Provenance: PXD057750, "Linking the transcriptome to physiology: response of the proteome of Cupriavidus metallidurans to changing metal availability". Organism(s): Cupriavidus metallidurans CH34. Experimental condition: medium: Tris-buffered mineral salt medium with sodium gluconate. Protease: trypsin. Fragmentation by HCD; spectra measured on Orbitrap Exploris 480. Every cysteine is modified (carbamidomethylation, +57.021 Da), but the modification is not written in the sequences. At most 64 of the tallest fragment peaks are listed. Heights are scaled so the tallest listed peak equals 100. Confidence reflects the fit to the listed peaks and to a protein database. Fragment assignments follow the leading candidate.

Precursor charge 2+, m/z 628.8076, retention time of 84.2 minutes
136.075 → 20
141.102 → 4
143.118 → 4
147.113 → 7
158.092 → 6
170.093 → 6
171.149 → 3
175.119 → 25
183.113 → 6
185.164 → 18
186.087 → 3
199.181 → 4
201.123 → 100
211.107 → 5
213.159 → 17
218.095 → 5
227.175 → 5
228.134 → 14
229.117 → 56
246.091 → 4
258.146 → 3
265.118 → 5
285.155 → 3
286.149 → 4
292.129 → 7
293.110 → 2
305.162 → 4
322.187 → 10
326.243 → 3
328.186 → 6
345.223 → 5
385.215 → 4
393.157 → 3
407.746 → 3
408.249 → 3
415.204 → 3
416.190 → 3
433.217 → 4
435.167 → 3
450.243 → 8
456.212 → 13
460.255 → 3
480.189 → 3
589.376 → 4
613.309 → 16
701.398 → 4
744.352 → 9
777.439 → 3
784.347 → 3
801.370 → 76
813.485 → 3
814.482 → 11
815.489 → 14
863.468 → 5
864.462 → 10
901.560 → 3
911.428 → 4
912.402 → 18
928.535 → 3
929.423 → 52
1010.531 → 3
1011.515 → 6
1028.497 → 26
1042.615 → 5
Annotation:
175.119,y1
322.187,y2
450.243,y3
613.309,y4
744.352,y5
801.370,y6
929.423,y7
1028.497,y8
229.117,b2
328.186,b3
158.092,y1-17
305.162,y2-17
433.217,y3-17
784.347,y6-17
912.402,y7-17
211.107,b2-18
201.123,a2
185.164,IV-28 internal
186.087,QG internal
213.159,IV internal
228.134,VQ internal
285.155,VQG internal
292.129,YQ internal
480.189,QGMY internal
136.075,imm Y
Proposed peptides: {"DIVQGMYQFR": "99%"}
Calculated monoisotopic mass: 1255.6019 Da | Precursor mass error: -1.0 ppm | Explained intensity: 74% | Protein: Pyruvate dehydrogenase E1 component (aceE, Q1LP44) | Residues: 714-723 | Organism: Cupriavidus metallidurans | Neutral mass: 1255.601 Da | Stretches of unproven order: D1-I2